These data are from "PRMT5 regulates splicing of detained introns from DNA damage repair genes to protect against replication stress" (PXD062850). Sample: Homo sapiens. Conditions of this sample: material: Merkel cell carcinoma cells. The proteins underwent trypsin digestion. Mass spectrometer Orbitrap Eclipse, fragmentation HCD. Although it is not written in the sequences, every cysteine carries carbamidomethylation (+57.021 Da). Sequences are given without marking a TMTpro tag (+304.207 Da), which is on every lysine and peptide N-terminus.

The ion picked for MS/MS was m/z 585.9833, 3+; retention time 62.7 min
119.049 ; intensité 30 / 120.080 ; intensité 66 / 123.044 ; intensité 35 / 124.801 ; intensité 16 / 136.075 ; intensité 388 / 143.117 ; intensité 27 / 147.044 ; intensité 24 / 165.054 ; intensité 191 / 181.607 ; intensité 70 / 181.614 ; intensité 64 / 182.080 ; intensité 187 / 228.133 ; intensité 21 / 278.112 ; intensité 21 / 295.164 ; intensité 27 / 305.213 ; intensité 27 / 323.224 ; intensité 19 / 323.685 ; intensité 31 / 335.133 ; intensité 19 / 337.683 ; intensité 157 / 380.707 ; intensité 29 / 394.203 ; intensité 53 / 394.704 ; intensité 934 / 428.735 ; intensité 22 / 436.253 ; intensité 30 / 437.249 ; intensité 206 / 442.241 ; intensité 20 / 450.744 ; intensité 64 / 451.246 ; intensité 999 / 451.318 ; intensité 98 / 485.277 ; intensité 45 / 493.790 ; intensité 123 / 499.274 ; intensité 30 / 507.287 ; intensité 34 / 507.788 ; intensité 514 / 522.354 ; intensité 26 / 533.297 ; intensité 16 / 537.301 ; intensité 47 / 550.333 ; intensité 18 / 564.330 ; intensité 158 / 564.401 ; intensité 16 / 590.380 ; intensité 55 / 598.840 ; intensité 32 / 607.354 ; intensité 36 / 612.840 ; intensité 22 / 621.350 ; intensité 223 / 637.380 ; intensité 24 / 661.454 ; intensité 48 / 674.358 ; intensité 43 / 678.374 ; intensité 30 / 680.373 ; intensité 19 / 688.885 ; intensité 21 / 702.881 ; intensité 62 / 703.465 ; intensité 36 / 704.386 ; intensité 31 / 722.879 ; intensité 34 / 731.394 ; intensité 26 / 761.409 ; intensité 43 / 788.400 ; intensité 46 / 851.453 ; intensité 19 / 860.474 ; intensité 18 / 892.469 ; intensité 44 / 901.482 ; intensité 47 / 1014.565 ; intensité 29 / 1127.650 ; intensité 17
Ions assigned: 182.08 y1 +Y, 295.16 y2 +L, 436.25 b1 +M, 537.30 b2 +T, 674.36 b3 +H, 337.68 b3^2, 788.40 b4 +N, 394.70 b4^2, 901.48 b5 +L, 451.25 b5^2, 1014.57 b6 +L, 507.79 b6^2, 1127.65 b7 +L, 564.33 b7^2, 621.35 b8^2 +N, 702.88 b9^2 +Y, 731.39 b10^2 +G, 442.24 b5-18^2, 499.27 b6-17^2, 612.84 b8-17^2, 722.88 b10-17^2, 228.13 int NL, 278.11 int NY, 335.13 int NYG, 136.08 Imm-Y, 305.21 tag ion
Candidate sequences:
#1 MTHNLLLNYGLY	very high
Chemical formula: C75[13C]7H127N17[15N]2O21S
Mass error: -4.0 ppm
Share of listed intensity explained: 70%
Bond coverage: 11 of 11
Measured neutral mass: 1754.928 Da
Specificity: one end was not made by the enzyme